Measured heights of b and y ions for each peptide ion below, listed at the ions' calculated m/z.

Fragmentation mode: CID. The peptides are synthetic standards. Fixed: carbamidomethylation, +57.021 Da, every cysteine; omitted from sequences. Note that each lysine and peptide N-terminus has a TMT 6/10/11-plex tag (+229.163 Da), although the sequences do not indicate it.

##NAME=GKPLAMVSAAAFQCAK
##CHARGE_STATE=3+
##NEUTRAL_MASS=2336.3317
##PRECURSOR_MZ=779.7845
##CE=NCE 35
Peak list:
peak(322.728, 0.010) b2++
peak(376.276, 0.170) y1
peak(427.797, 0.050) b4++
peak(441.739, 0.030) y5++
peak(447.313, 0.210) y2
peak(463.315, 0.150) b5++
peak(512.776, 0.010) y7++
peak(528.836, 0.210) b6++
peak(578.370, 0.310) b7++
peak(607.344, 0.540) y3
peak(621.886, 0.330) b8++
peak(644.450, 0.050) b2
peak(657.404, 0.370) b9++
peak(692.923, 0.980) b10++
peak(728.442, 1.000) b11++
peak(735.402, 0.430) y4
peak(742.384, 0.010) y12++
peak(801.976, 0.390) b12++
peak(847.452, 0.040) y14++
peak(854.586, 0.010) b4
peak(866.005, 0.600) b13++
peak(882.471, 0.570) y5
peak(925.624, 0.030) b5
peak(946.020, 0.220) b14++
peak(953.508, 0.390) y6
peak(981.539, 0.200) b15++
peak(1024.545, 0.200) y7
peak(1026.081, 0.020) y15++
peak(1056.664, 0.040) b6
peak(1095.582, 0.070) y8
peak(1155.732, 0.050) b7
peak(1182.614, 0.120) y9
peak(1242.764, 0.020) b8
peak(1281.682, 0.030) y10
peak(1313.802, 0.020) b9
peak(1384.839, 0.040) b10
peak(1412.723, 0.010) y11
peak(1455.876, 0.040) b11
peak(1602.944, 0.020) b12
END

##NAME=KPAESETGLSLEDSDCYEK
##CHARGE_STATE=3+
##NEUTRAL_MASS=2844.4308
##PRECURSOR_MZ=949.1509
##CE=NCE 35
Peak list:
peak(294.218, 0.030) b1++
peak(376.276, 0.210) y1
peak(378.263, 0.020) b3++
peak(414.710, 0.010) y4++
peak(442.784, 0.130) b4++
peak(472.223, 0.020) y5++
peak(486.300, 0.040) b5++
peak(505.318, 0.230) y2
peak(550.821, 0.180) b6++
peak(573.253, 0.020) y7++
peak(587.428, 0.260) b1
peak(601.345, 0.200) b7++
peak(629.856, 0.650) b8++
peak(637.774, 0.020) y8++
peak(668.382, 0.210) y3
peak(686.398, 0.680) b9++
peak(694.316, 0.040) y9++
peak(729.914, 0.610) b10++
peak(737.832, 0.020) y10++
peak(755.518, 0.020) b3
peak(786.456, 0.250) b11++
peak(794.374, 0.020) y11++
peak(828.412, 0.400) y4
peak(850.977, 0.500) b12++
peak(873.409, 0.070) y13++
peak(884.561, 0.100) b4
peak(908.491, 1.000) b13++
peak(971.593, 0.020) b5
peak(1009.520, 0.260) b15++
peak(1030.471, 0.410) y6
peak(1081.486, 0.010) y17++
peak(1089.536, 0.170) b16++
peak(1100.635, 0.070) b6
peak(1130.012, 0.080) y18++
peak(1145.498, 0.490) y7
peak(1171.067, 0.160) b17++
peak(1201.683, 0.070) b7
peak(1235.588, 0.310) b18++
peak(1258.704, 0.070) b8
peak(1274.541, 0.390) y8
peak(1371.788, 0.140) b9
peak(1387.625, 0.140) y9
peak(1458.820, 0.070) b10
peak(1474.657, 0.220) y10
peak(1571.905, 0.020) b11
peak(1587.741, 0.020) y11
peak(1644.762, 0.030) y12
peak(1745.810, 0.020) y13
peak(1961.885, 0.010) y15
END